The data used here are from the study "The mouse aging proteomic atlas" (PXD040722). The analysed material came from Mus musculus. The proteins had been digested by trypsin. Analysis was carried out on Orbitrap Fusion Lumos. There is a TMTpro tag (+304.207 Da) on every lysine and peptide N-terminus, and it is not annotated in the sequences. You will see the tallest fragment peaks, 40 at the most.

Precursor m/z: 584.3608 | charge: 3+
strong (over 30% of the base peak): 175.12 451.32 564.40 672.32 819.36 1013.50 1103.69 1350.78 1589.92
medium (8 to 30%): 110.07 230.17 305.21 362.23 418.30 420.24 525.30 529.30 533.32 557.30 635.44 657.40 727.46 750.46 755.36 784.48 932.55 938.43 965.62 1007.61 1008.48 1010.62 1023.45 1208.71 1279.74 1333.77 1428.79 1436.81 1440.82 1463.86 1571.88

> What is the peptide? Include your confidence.
LKDENAALIR
Reliability: very likely

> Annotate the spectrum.
1350.78 (b7), 175.12 (y1), 305.21 (intact tag), 418.30 (b1), 1463.86 (b8), 1279.74 (b6), 1333.77 (y9), 965.62 (b3), 1208.71 (b5), 657.40 (y6)